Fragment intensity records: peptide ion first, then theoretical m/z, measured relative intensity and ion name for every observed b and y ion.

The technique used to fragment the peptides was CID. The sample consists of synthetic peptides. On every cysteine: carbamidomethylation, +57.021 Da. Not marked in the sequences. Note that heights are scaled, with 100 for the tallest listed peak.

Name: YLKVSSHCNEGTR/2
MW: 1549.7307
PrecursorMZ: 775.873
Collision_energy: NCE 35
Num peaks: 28
276.1666 1 y2
277.1547 2 b2
333.1881 11 y3
405.2496 5 b3
437.1852 3 y7++
462.2307 4 y4
504.3181 32 b4
524.2172 2 y9++
545.2609 2 b9++
573.7515 7 y10++
576.2736 11 y5
591.3501 8 b5
637.7990 50 y11++
638.2930 50 b11++
678.3821 6 b6
688.8168 5 b12++
736.3043 18 y6
815.4410 7 b7
873.3632 20 y7
960.3952 29 y8
975.4717 6 b8
1047.4272 100 y9
1089.5146 3 b9
1146.4956 53 y10
1218.5571 13 b10
1274.5906 11 y11
1275.5786 4 b11
1376.6263 2 b12

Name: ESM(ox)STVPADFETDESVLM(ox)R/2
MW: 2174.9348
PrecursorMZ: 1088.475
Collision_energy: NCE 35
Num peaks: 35
322.1544 1 y2
364.1173 1 b3
435.2384 3 y3
451.1493 1 b4
534.3068 3 y4
548.2530 1 y9++
552.1970 2 b5
621.3389 3 y5
651.2654 4 b6
679.3007 1 y11++
748.3182 1 b7
750.3815 3 y6
763.3456 4 y13++
812.8798 1 y14++
819.3553 1 b8
863.4036 1 y15++
865.4084 3 y7
934.3823 1 b9
966.4561 6 y8
980.4374 3 y17++
1095.4987 1 y9
1210.4933 1 b11
1242.5671 6 y10
1311.5409 1 b12
1357.5940 6 y11
1426.5679 1 b13
1428.6311 2 y12
1525.6840 100 y13
1555.6105 1 b14
1624.7523 6 y14
1642.6425 1 b15
1725.8000 2 y15
1741.7109 1 b16
1812.8320 1 y16
1854.7949 1 b17

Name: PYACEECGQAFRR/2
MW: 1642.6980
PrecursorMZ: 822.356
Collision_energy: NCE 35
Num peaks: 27
261.1234 43 b2
331.2201 4 y2
332.1605 52 b3
478.2885 15 y3
492.1911 35 b4
512.2431 65 y8++
549.3256 13 y4
621.2337 63 b5
656.7797 40 y10++
677.3842 50 y5
692.2983 74 y11++
734.4056 42 y6
735.3005 31 b12++
750.2763 68 b6
773.8299 41 y12++
894.4363 100 y7
910.3069 12 b7
967.3284 12 b8
1023.4789 47 y8
1095.3870 6 b9
1152.5215 6 y9
1166.4241 10 b10
1312.5521 1 y10
1313.4926 8 b11
1383.5892 6 y11
1469.5936 95 b12
1546.6526 2 y12

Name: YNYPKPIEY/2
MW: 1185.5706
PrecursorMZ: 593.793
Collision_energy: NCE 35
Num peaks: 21
182.0812 13 y1
278.1135 47 b2
311.1237 7 y2
325.1814 1 y5++
373.7078 1 y6++
382.1923 1 b6++
424.2078 3 y3
438.7343 2 b7++
441.1768 42 b3
455.2395 8 y7++
503.2556 90 b8++
512.2609 11 y8++
521.2606 7 y4
649.3555 5 y5
666.3246 6 b5
746.4083 100 y6
763.3774 1 b6
876.4614 29 b7
909.4716 41 y7
1005.5040 45 b8
1023.5146 2 y8

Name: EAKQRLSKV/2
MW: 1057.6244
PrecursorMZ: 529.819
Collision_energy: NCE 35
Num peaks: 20
201.0870 1 b2
223.6523 1 y4++
229.1239 2 b4++
246.1812 5 y2
329.1819 2 b3
333.2133 6 y3
407.2325 4 b7++
429.7796 27 y7++
446.2973 4 y4
457.2405 35 b4
465.2982 25 y8++
471.2800 100 b8++
602.3984 5 y5
613.3416 6 b5
726.4257 6 b6
730.4570 6 y6
813.4577 9 b7
858.5519 1 y7
929.5891 1 y8
941.5527 10 b8

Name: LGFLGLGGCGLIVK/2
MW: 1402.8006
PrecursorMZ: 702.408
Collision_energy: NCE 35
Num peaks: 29
246.1812 8 y2
318.1812 19 b3
359.2653 11 y3
402.2258 1 y8++
431.2653 8 b4
458.7679 5 y9++
472.3493 7 y4
487.2786 2 y10++
488.2867 18 b5
529.3708 9 y5
543.8206 14 y11++
601.3708 49 b6
617.3549 23 y12++
645.8655 10 y13++
658.3923 20 b7
689.4014 12 y6
715.4138 2 b8
746.4229 33 y7
803.4444 100 y8
875.4444 4 b9
916.5284 28 y9
932.4658 7 b10
973.5499 72 y10
1045.5499 15 b11
1086.6340 12 y11
1158.6340 22 b12
1233.7024 1 y12
1257.7024 33 b13
1290.7239 1 y13

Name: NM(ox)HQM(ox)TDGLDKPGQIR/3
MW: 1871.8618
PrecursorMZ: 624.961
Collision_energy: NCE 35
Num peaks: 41
200.0759 1 b3++
237.1452 1 y4++
262.0856 7 b2
264.1052 1 b4++
285.6715 6 y5++
288.2030 1 y2
337.6229 1 b5++
349.7190 24 y6++
388.1467 1 b6++
399.1445 3 b3
407.2325 5 y7++
416.2616 2 y3
445.6602 1 b7++
473.2831 5 y4
474.1709 3 b8++
492.2853 46 y9++
527.2031 5 b4
570.3358 100 y5
588.2264 6 b10++
600.3226 6 y11++
652.2739 2 b11++
673.8403 8 y12++
674.2385 7 b5
698.4308 10 y6
700.8003 2 b12++
729.3110 14 b13++
737.8696 18 y13++
775.2862 4 b6
793.3403 1 b14++
806.3990 73 y14++
813.4577 10 y7
890.3131 20 b7
926.5418 1 y8
947.3346 2 b8
983.5632 4 y9
1060.4187 5 b9
1098.5902 1 y10
1175.4456 11 b10
1199.6378 1 y11
1303.5405 1 b11
1346.6732 1 y12

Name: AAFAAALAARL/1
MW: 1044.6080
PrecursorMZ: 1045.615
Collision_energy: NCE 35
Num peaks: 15
359.2401 2 y3
361.1870 3 b4
430.2773 9 y4
432.2242 14 b5
503.2613 29 b6
543.3613 5 y5
614.3984 5 y6
616.3453 40 b7
685.4355 6 y7
687.3824 32 b8
756.4727 6 y8
758.4196 16 b9
903.5411 8 y9
914.5207 100 b10
974.5782 6 y10